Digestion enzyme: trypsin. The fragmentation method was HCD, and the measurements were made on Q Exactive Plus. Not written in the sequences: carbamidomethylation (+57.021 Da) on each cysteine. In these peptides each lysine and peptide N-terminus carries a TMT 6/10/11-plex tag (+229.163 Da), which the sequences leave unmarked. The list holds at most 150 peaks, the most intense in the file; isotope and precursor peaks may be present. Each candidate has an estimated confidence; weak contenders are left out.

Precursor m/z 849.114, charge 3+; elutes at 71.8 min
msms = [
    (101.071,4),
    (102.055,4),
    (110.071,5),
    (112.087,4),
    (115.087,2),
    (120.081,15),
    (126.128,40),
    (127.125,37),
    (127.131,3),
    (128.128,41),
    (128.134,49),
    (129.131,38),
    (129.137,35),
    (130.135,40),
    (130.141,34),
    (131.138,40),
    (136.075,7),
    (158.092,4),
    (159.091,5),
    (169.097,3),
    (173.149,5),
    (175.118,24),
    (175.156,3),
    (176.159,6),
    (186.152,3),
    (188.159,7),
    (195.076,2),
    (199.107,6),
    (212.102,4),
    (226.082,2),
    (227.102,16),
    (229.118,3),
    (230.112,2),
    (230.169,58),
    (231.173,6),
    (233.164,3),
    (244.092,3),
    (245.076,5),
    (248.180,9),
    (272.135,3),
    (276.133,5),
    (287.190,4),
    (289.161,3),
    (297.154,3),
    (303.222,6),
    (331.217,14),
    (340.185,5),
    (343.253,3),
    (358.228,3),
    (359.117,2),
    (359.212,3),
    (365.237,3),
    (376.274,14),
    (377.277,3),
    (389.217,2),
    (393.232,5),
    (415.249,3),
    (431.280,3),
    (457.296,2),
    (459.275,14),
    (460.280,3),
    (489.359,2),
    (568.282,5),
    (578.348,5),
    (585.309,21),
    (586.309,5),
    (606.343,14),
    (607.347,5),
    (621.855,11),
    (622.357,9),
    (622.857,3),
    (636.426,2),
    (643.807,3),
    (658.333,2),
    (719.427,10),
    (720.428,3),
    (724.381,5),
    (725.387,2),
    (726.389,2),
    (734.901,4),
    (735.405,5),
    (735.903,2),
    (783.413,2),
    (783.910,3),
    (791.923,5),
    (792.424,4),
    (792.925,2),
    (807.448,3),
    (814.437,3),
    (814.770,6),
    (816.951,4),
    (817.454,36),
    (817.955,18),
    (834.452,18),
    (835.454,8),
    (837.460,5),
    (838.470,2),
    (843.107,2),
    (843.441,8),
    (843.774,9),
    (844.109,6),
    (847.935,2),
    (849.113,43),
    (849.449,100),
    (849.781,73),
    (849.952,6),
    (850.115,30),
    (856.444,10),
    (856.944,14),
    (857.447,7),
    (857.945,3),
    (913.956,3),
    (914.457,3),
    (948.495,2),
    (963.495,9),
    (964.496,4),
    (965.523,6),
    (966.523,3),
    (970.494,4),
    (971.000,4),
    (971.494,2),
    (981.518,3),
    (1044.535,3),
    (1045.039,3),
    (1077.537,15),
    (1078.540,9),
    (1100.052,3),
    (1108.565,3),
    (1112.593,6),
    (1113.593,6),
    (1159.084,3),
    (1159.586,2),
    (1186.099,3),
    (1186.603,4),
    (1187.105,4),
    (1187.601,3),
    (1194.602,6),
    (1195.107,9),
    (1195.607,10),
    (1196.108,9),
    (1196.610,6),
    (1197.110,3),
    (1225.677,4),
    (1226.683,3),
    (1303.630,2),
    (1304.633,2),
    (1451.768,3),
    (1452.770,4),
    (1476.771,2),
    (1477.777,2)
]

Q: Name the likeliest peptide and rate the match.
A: TQFIDENPELFQLRPAQNR [firm, 99%]

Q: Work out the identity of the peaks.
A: 175.118: y1 +R, 289.161: y2 +N, 585.309: y5 +PAQ, 621.855: y10^2, 734.901: y12^2 +PE, 791.923: y13^2 +N, 856.444: y14^2 +E, 913.956: y15^2 +D, 970.494: y16^2 +I, 331.217: b1 +T, 459.275: b2 +Q, 606.343: b3 +F, 719.427: b4 +I, 834.452: b5 +D, 963.495: b6 +E, 1077.537: b7 +N, 1303.630: b9 +PE, 158.092: y1-NH3, 272.135: y2-NH3, 568.282: y5-NH3, 724.381: y6-NH3, 837.460: y7-NH3, 965.523: y8-NH3, 1112.593: y9-NH3, 1225.677: y10-NH3, 1451.768: y12-NH3, 783.413: y13-NH3^2, 303.222: a1, 431.280: a2, 578.348: a3, 843.107: precursor-H2O^3, 843.441: precursor-NH3^3, 849.113: precursor^3, 169.097: internal PA, 199.107: internal PE-CO, 212.102: internal NP, 226.082: internal EN-H2O, 227.102: internal PE, 229.118: internal ID, 244.092: internal EN, 245.076: internal DE, 276.133: internal QF, 297.154: internal PAQ, 340.185: internal PEL, 359.117: internal DEN, 389.217: internal QFI, 101.071: imm(Q), 102.055: imm(E), 112.087: imm(R-NH3), 120.081: imm(F), 230.169: intact tag, 126.128: reporter ion, 127.125: reporter ion, 127.131: reporter ion, 128.128: reporter ion, 128.134: reporter ion, 129.131: reporter ion, 129.137: reporter ion, 130.135: reporter ion, 130.141: reporter ion, 131.138: reporter ion, 231.173: intact tag+i, 460.280: b2+i, 586.309: y5+i, 607.347: b3+i, 622.357: y10^2+i, 622.857: y10^2+2i, 720.428: b4+i, 725.387: y6-NH3+i, 735.405: y12^2+i, 735.903: y12^2+2i, 783.910: y13-NH3^2+i, 792.424: y13^2+i, 792.925: y13^2+2i, 835.454: b5+i, 838.470: y7-NH3+i, 843.774: precursor-NH3^3+i, 844.109: precursor-NH3^3+2i, 849.449: precursor^3+i, 849.781: precursor^3+2i, 850.115: precursor^3+3i, 856.944: y14^2+i, 857.447: y14^2+2i, 857.945: y14^2+3i, 914.457: y15^2+i, 964.496: b6+i, 966.523: y8-NH3+i, 971.000: y16^2+i, 971.494: y16^2+2i, 1078.540: b7+i, 1113.593: y9-NH3+i, 1226.683: y10-NH3+i, 1304.633: b9+i, 1452.770: y12-NH3+i

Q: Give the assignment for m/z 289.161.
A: You are looking at y2 at m/z 289.161, which corresponds to the last 2 residues (NR), charge 1+.

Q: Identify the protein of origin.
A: Pyruvate carboxylase, mitochondrial (Pc, Q05920), residues 478 to 496; it is shared, with other genes numbering 1.

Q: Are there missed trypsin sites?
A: None present.